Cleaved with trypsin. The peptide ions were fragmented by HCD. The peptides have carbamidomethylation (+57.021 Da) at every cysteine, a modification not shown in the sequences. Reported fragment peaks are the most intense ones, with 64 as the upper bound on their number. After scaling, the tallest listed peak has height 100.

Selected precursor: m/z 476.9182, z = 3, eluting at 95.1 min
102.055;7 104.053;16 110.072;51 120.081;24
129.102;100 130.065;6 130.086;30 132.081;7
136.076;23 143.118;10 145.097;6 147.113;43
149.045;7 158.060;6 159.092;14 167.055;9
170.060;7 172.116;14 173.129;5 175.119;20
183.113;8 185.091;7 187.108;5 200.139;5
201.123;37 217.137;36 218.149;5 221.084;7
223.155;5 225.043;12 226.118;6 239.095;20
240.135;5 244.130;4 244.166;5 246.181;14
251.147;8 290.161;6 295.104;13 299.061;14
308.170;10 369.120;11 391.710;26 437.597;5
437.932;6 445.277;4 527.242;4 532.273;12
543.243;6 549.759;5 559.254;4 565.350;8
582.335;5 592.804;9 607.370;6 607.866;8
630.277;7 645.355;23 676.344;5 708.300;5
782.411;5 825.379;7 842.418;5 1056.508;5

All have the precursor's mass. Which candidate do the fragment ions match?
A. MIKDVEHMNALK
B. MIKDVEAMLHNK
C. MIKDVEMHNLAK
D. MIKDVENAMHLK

It is C, MIKDVEMHNLAK. In terms of matched b and y ions, the counts are 6 for A, 4 for B, 8 for C and 4 for D.

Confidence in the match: almost certain
Fragment assignments:
- 102.055: imm E
- 104.053: imm M
- 110.072: imm H
- 129.102: y1-H2O
- 130.086: y1-NH3
- 147.113: y1
- 200.139: y2-H2O
- 201.123: y2-NH3
- 217.137: a2
- 218.149: y2
- 445.277: y4
- 549.759: b9^2
- 582.335: y5
- 592.804: y10^2
- 825.379: y7-NH3
- 842.418: y7
- 1056.508: y9